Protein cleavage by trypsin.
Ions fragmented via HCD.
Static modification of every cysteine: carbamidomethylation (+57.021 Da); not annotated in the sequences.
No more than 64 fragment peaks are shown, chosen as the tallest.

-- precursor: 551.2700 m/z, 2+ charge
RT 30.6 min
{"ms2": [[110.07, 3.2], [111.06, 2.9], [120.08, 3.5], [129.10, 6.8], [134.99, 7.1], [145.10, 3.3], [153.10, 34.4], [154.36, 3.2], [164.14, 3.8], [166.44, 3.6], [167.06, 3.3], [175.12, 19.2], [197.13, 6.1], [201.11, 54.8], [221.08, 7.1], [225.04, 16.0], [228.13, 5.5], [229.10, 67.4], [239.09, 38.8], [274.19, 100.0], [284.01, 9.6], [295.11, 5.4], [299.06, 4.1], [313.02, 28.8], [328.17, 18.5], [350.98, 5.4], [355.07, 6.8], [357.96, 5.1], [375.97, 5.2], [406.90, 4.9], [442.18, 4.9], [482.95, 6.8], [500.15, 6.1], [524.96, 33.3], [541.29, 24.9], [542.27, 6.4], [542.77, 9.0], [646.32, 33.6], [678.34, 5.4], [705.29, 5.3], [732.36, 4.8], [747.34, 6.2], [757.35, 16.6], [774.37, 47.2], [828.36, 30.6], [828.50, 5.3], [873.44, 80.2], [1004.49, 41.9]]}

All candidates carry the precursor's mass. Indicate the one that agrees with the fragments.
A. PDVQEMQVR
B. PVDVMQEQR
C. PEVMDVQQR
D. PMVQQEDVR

The answer is D. b and y ion matches: 4 for A, 4 for B, 2 for C and 9 for D.

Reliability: 99%
Fragment ions: y1 = 175.12; a2 = 201.11; internal VQ = 228.13; b2 = 229.10; y2 = 274.19; b3 = 328.17; y5 = 646.32; y6-NH3 = 757.35; y6 = 774.37; b7 = 828.36; y7 = 873.44; y8 = 1004.49